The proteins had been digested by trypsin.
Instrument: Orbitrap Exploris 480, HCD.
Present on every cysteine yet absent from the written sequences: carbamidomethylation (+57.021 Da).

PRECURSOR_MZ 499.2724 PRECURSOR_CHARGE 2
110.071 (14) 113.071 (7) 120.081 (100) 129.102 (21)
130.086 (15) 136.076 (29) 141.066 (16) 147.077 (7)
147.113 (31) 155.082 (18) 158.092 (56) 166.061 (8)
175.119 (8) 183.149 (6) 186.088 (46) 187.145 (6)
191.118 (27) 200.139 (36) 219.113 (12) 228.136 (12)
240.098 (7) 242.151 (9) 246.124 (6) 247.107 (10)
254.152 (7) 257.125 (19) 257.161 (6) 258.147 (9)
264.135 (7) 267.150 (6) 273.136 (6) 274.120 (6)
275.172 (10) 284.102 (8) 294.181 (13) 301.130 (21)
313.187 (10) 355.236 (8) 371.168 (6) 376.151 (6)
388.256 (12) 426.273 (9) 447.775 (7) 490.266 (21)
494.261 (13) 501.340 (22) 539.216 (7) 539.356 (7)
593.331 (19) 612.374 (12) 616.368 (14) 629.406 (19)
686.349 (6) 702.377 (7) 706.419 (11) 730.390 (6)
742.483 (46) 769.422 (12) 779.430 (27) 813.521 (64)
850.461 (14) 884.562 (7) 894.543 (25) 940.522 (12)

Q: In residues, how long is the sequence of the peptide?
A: 8 residues.

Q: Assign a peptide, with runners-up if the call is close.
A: QYIVAEFK
Certainty: 0.99
Alternatives: none

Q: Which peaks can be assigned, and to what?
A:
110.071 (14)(unknown) 113.071 (7)(unknown) 120.081 (100)(imm(F)) 129.102 (21)(y1-H2O)
130.086 (15)(y1-NH3) 136.076 (29)(imm(Y)) 141.066 (16)(unknown) 147.077 (7)(unknown)
147.113 (31)(y1) 155.082 (18)(unknown) 158.092 (56)(unknown) 166.061 (8)(unknown)
175.119 (8)(unknown) 183.149 (6)(unknown) 186.088 (46)(unknown) 187.145 (6)(unknown)
191.118 (27)(unknown) 200.139 (36)(unknown) 219.113 (12)(unknown) 228.136 (12)(unknown)
240.098 (7)(unknown) 242.151 (9)(unknown) 246.124 (6)(unknown) 247.107 (10)(unknown)
254.152 (7)(unknown) 257.125 (19)(unknown) 257.161 (6)(unknown) 258.147 (9)(unknown)
264.135 (7)(a2) 267.150 (6)(unknown) 273.136 (6)(unknown) 274.120 (6)(b2-H2O)
275.172 (10)(unknown) 284.102 (8)(unknown) 294.181 (13)(y2) 301.130 (21)(unknown)
313.187 (10)(unknown) 355.236 (8)(unknown) 371.168 (6)(unknown) 376.151 (6)(unknown)
388.256 (12)(unknown) 426.273 (9)(unknown) 447.775 (7)(unknown) 490.266 (21)(parent-H2O++)
494.261 (13)(y4) 501.340 (22)(unknown) 539.216 (7)(unknown) 539.356 (7)(unknown)
593.331 (19)(y5) 612.374 (12)(unknown) 616.368 (14)(unknown) 629.406 (19)(unknown)
686.349 (6)(b6-H2O) 702.377 (7)(unknown) 706.419 (11)(y6) 730.390 (6)(unknown)
742.483 (46)(unknown) 769.422 (12)(unknown) 779.430 (27)(unknown) 813.521 (64)(unknown)
850.461 (14)(unknown) 884.562 (7)(unknown) 894.543 (25)(unknown) 940.522 (12)(unknown)